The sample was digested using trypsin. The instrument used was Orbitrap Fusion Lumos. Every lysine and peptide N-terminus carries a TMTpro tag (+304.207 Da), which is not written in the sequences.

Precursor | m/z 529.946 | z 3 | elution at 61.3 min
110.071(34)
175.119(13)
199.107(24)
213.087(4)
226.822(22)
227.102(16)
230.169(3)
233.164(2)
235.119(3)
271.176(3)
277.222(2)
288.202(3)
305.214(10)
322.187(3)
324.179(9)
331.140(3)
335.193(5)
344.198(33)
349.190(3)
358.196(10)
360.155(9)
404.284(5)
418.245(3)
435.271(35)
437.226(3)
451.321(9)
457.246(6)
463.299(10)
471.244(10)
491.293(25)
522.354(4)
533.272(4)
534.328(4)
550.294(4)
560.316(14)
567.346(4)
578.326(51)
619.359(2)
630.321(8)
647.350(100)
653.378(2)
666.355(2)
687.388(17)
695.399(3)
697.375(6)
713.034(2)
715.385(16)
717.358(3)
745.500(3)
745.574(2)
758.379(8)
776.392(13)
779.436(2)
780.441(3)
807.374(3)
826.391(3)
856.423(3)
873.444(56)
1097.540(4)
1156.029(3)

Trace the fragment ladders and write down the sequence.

The precursor m/z of 529.946 at charge 3+ translates to a neutral mass of 1586.816 Da.

y series | from C-terminus | start H2O + H+ (19.018):
y1 175.119: +156.101 = R
y2 288.202: +113.083 = L/I
y3 435.271: +147.069 = F
y4 550.294: +115.023 = D
y5 647.350: +97.056 = P
y6 776.392: +129.042 = E
y7 873.444: +97.052 = P
y9 1097.540: +224.096 = possibly H + S (order not shown)
Last y ion to whole peptide (MH+): 490.28 = W with the terminal +304.21

b ladder, read from the N-terminal end, beginning with a proton (1.007):
b1 491.293: +490.286 = W with the terminal +304.21
b2 578.326: +87.033 = S
b3 715.385: +137.059 = H

The assignment is WSHPEPDFIR, and calculation gives its mass as 1586.817 Da. Caveat: nothing in these steps tells L from I.

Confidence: 0.99
Fragment assignments: y1 (175.119), y2 (288.202), y3 (435.271), y4 (550.294), y5 (647.350), y5^2 (324.179), y6 (776.392), y7 (873.444), y7^2 (437.226), y9 (1097.540), b1 (491.293), b2 (578.326), b3 (715.385), b3^2 (358.196), b5^2 (471.244), y2-17 (271.176), y3-17 (418.245), y4-17 (533.272), y5-17 (630.321), y6-18 (758.379), y7-17 (856.423), b2-18 (560.316), b3-18 (697.375), b3-18^2 (349.190), a1 (463.299), a3 (687.388), internal-PE-28 (199.107), internal-PD (213.087), internal-PE (227.102), internal-HP (235.119), internal-PDF (360.155), imm. H (110.071), tag ion (305.214)